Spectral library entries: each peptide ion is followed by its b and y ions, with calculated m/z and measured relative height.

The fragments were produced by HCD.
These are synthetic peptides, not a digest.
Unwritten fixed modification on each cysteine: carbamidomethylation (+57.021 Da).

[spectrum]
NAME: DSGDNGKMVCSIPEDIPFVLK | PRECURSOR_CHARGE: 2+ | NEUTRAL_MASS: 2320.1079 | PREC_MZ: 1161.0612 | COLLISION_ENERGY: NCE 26
   Product m/z       Relative     Annotation
       260.197              8             y2
       603.386             51             y5
       716.471             32             y6
       805.315             12             b8
       824.428              6        y14(2+)
       904.383             23             b9
       974.008             26        y17(2+)
      1057.593            100             y9
      1060.032             14        y19(2+)
      1064.414              9            b10
      1088.008              7        b20(2+)
      1103.548             46        y20(2+)
      1170.677              7            y10
      1257.709             16            y11
      1264.530             61            b12
      1417.740             42            y12
      1516.808             26            y13
      1605.652             23            b15
      1647.849             29            y14
      1718.736             34            b16

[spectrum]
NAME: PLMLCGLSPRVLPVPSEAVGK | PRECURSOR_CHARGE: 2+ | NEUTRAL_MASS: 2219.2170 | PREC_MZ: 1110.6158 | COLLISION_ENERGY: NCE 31
   Product m/z       Relative     Annotation
       147.113             11             y1
       204.134             56             y2
       211.144             65             b2
       303.203             45             y3
       342.185             61             b3
       374.240             32             y4
       455.269             22             b4
       503.282              9             y5
       563.299              2        b10(2+)
       590.314              5             y6
       612.833              4        b11(2+)
       615.299             13             b5
       669.375             17        b12(2+)
       672.321              9             b6
       687.367            100             y7
       717.902              8        b13(2+)
       718.417              7        y14(2+)
       767.436             22        b14(2+)
       785.405             13             b7
       786.436              7             y8
       803.470              3        y16(2+)
       815.962              4        b15(2+)
       859.478              3        b16(2+)
       872.437             13             b8
       883.485             37        y17(2+)
       883.488             37             y9
       924.000             16        b17(2+)
       940.027             11        y18(2+)
       959.518             28        b18(2+)
       996.572              8            y10
      1005.547             19        y19(2+)
      1009.052             11        b19(2+)
      1037.563              3        b20(2+)
      1062.089              5        y20(2+)
      1125.591              4            b10
      1224.659              8            b11
      1337.743             41            b12
      1348.795             24            y13
      1435.827             23            y14
      1533.864             81            b14
      1548.911              5            y15
      1605.932             16            y16
      1717.949              3            b16
      1765.963             25            y17
      1846.992             16            b17
      1879.047              7            y18
      1918.029              9            b18

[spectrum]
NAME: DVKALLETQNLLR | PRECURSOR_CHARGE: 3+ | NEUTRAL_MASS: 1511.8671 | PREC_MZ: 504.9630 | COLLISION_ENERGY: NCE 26
   Product m/z       Relative     Annotation
       175.119             19             y1
       215.103             12             b2
       288.203             26             y2
       320.705              3         b6(2+)
       322.198              7         y5(2+)
       343.198              2             b3
       372.722             18         y6(2+)
       385.226              6         b7(2+)
       401.287             26             y3
       414.235             10             b4
       435.750             10         b8(2+)
       515.330            100             y4
       527.319             53             b5
       556.801              3        b10(2+)
       613.343              3        b11(2+)
       640.403             36             b6
       643.389             50             y5
       649.893             12        y11(2+)
       744.436             51             y6
       769.445             33             b7
       870.493              6             b8
       873.479             14             y7
       998.552              2             b9
      1112.595              4            b10

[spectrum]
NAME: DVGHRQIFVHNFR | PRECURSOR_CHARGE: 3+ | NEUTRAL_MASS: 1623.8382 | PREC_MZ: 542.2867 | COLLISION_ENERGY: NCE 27
   Product m/z       Relative     Annotation
       175.119             17             y1
       215.103             14             b2
       287.148             29         y4(2+)
       322.187             32             y2
       336.682             11         y5(2+)
       347.175             20         b6(2+)
       403.717             35         b7(2+)
       409.183              2             b4
       410.217              8         y6(2+)
       436.230             16             y3
       477.251             45         b8(2+)
       526.785             38         b9(2+)
       565.284              2             b5
       573.289             57             y4
       595.315              8        b10(2+)
       652.336              4        b11(2+)
       672.358             31             y5
       677.368             11        y10(2+)
       693.343              6             b6
       705.879            100        y11(2+)
       806.427              6             b7
       819.426             17             y6
       953.495              6             b8
      1052.564              8             b9

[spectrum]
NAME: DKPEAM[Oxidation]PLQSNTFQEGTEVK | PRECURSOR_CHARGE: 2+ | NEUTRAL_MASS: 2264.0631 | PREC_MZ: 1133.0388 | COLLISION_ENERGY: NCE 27
   Product m/z       Relative     Annotation
       147.113              3             y1
       246.181              9             y2
       375.224              4             y3
       470.225              3             b4
       476.271              3             y4
       533.293             15             y5
       541.262              8             b5
       662.336              6             y6
       688.297             35             b6
       790.394              6             y7
       898.430              7        y16(2+)
       898.434              7             b8
       937.463              7             y8
       945.931              2        b17(2+)
      1010.452              8        b18(2+)
      1011.478            100        y18(2+)
      1026.492              8             b9
      1038.510              5             y9
      1059.986              8        b19(2+)
      1075.525             30        y19(2+)
      1152.553              5            y10
      1227.567              3            b11
      1239.585             17            y11
      1367.644              9            y12
      1475.683              4            b13
      1577.781             57            y14
      1724.816              7            y15
      1732.785              4            b15
      1795.853              4            y16

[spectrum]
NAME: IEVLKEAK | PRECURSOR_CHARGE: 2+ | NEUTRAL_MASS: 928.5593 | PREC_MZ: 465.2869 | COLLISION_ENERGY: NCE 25
   Product m/z       Relative     Annotation
       147.113              7             y1
       218.150             10             y2
       243.134             77             b2
       342.202             17             b3
       344.224             16         y6(2+)
       347.193              6             y3
       408.745             22         y7(2+)
       455.286              3             b4
       475.287             14             y4
       583.381              1             b5
       588.372             30             y5
       687.440            100             y6
       712.424              8             b6
       783.461              6             b7
       816.483             35             y7

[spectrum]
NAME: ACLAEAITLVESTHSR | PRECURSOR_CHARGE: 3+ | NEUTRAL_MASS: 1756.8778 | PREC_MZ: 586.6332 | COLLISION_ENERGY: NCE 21
   Product m/z       Relative     Annotation
       175.119              1             y1
       232.075             45             b2
       262.151              1             y2
       345.159             14             b3
       358.670              1         y6(2+)
       399.210              1             y3
       408.204              1         y7(2+)
       416.196              5             b4
       464.746              1         y8(2+)
       500.258              1             y4
       515.270              3         y9(2+)
       545.239              2             b5
       571.812              5        y10(2+)
       587.290             42             y5
       607.330             11        y11(2+)
       616.276              1             b6
       671.852             21        y12(2+)
       707.370             69        y13(2+)
       716.332              5             y6
       729.360              1             b7
       763.912            100        y14(2+)
       815.401              5             y7
       830.408              1             b8
       843.928              2        y15(2+)
       928.485              2             y8
      1029.532              4             y9
      1142.616              1            y10

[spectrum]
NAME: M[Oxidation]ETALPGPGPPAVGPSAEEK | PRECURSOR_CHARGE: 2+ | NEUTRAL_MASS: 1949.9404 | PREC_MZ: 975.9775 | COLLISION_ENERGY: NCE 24
   Product m/z       Relative     Annotation
       147.113              1             y1
       276.155              1             y2
       277.085              5             b2
       378.133              3             b3
       405.198              1             y3
       449.170             18             b4
       476.235              1             y4
       562.254             32             b5
       563.267              1             y5
       618.317              2        y13(2+)
       646.828              1        y14(2+)
       659.307              1             b6
       660.320              2             y6
       695.354             34        y15(2+)
       716.328              2             b7
       717.341             10             y7
       751.896              8        y16(2+)
       787.415              1        y17(2+)
       816.410              3             y8
       837.938              1        y18(2+)
       870.403              3             b9
       967.455              1            b10
       984.500              1            y10
      1081.552              5            y11
      1135.545              1            b12
      1138.574              1            y12
      1234.614              4            b13
      1235.627              9            y13
      1291.635              1            b14
      1292.648              5            y14
      1389.701            100            y15
      1502.785              5            y16
      1546.757              1            b17
      1573.822              2            y17
      1674.870              1            y18
      1675.800              1            b18
      1804.842              1            b19

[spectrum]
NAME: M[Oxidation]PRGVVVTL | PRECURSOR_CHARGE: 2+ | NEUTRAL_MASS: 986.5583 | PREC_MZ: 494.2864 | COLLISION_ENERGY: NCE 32
   Product m/z       Relative     Annotation
       132.102             32             y1
       233.150             64             y2
       279.147              4         b5(2+)
       328.681              7         b6(2+)
       378.215              3         b7(2+)
       428.739              5         b8(2+)
       557.286             21             b5
       656.355             82             b6
       755.423            100             b7
       856.471             20             b8

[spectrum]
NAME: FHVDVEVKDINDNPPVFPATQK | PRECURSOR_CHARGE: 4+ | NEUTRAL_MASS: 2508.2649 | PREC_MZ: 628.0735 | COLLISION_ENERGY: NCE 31
   Product m/z       Relative     Annotation
       147.113             16             y1
       272.658             18         y5(2+)
       275.171              6             y2
       285.135             66             b2
       346.192              9         y6(2+)
       364.174              3         b6(2+)
       376.219             12             y3
       384.203             24             b3
       444.253             20         y8(2+)
       447.256              7             y4
       492.779            100         y9(2+)
       499.230             16             b4
       509.248              3        b13(3+)
       535.269              9         b9(2+)
       544.309             87             y5
       591.811             12        b10(2+)
       598.298             20             b5
       648.833             15        b11(2+)
       691.377             47             y6
       706.346             48        b12(2+)
       727.341             24             b6
       742.386              3        y20(3+)
       763.368             42        b13(2+)
       790.446             21             y7
       826.409             21             b7
       887.499             84             y8
       909.955              5        b16(2+)
       984.551             13             y9

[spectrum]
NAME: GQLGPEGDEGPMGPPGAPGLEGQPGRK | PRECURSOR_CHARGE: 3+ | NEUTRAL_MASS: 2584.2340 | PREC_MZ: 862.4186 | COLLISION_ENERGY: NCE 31
   Product m/z       Relative     Annotation
       147.113              9             y1
       186.087            100             b2
       299.171             13             b3
       356.193              7             b4
       457.288             33             y4
       519.788             56        y10(2+)
       582.288              9             b6
       642.368             24             y6
       680.870             51        y14(2+)
       709.381             17        y15(2+)
       771.411             16             y7
       823.428             19        y17(2+)
       851.938             22        y18(2+)
       916.460             12        y19(2+)
       941.516              9             y9
      1002.484             19        y21(2+)
      1038.569             70            y10
      1067.005              7        y22(2+)
      1115.531             32        y23(2+)
      1144.042             39        y24(2+)
      1166.628             10            y12
      1200.584             12        y25(2+)
      1263.680             22            y13
      1360.733             15            y14
      1417.755              9            y15